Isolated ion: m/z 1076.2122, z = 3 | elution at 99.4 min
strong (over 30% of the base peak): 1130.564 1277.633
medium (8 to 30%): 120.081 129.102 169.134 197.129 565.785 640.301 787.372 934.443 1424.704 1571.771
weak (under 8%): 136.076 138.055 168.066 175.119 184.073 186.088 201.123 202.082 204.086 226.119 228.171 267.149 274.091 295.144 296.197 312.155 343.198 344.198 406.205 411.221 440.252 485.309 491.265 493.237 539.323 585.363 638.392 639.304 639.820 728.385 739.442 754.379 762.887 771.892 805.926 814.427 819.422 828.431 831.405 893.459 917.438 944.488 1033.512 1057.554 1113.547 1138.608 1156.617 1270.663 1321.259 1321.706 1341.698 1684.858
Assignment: VKDPVVTSSGSVNANSLFFFPVFFFSGSSR
Est. probability: 99%
Monoisotopic mass: 3225.6135 Da
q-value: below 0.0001
Source protein: Complement component 6, duplicate 2 (LOC127370008, A0A8C4NZE6)
Residues whose order the peaks leave open: V1-K2, S8-S11, G27-S29
Assignments: 120.081 immonium F; 169.134 int(PV-CO); 175.119 y1; 184.073 int(NS-H2O); 186.088 int(NA); 197.129 int(PV); 201.123 int(VT); 202.082 int(NS); 228.171 b2; 267.149 int(FF-CO); 295.144 int(FF); 296.197 int(PVV); 312.155 int(DPV); 343.198 b3; 344.198 int(FPV); 406.205 y4; 411.221 int(DPVV); 440.252 b4; 491.265 int(FFPV); 493.237 y5; 539.323 b5; 565.785 y10^2; 638.392 b6; 640.301 y6; 728.385 b15^2; 739.442 b7; 762.887 b16-H2O^2; 771.892 b16^2; 787.372 y7; 819.422 b17-H2O^2; 828.431 b17^2; 893.459 b18-NH3^2; 934.443 y8; 1033.512 y9; 1057.554 b11; 1113.547 y10-NH3; 1130.564 y10; 1138.608 b12-H2O; 1156.617 b12; 1270.663 b13; 1277.633 y11; 1341.698 b14; 1424.704 y12; 1571.771 y13; 1684.858 y14

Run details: The sample originates from Dicentrarchus labrax. The sample: material: blood serum. Protease for the digest: trypsin. Acquisition was done on Orbitrap Exploris 480.